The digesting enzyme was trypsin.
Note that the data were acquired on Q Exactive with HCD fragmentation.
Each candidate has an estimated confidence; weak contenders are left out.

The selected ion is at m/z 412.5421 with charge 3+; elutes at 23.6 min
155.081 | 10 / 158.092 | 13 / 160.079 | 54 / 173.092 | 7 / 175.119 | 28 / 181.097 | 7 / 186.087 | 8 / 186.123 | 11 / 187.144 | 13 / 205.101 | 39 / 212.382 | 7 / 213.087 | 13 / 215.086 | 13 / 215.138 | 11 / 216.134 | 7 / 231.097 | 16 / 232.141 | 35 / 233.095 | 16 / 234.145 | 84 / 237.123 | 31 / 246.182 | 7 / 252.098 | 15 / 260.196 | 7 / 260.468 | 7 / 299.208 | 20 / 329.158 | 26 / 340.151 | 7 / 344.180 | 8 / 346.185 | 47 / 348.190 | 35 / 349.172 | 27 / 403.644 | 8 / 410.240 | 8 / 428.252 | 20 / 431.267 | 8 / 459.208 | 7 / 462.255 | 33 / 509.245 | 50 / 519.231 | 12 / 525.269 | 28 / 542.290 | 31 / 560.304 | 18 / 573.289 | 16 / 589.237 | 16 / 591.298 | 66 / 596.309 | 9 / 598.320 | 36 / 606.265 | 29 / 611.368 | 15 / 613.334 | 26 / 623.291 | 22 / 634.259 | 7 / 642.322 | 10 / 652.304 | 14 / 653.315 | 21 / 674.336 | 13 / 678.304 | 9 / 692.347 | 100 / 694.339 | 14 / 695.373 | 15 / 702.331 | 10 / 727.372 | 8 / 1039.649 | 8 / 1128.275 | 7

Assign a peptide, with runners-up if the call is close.
KGIENANYNGR
Match confidence: high, 99%

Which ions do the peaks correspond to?
y1	175.12
y2	232.14
y3	346.19
y4	509.25
y5	623.29
y6	694.34
b2	186.12
b3	299.21
b4	428.25
b5	542.29
b6	613.33
b7	727.37
y1-NH3	158.09
y3-NH3	329.16
y5-NH3	606.27
b4-H2O	410.24
b5-NH3	525.27
b6-NH3	596.31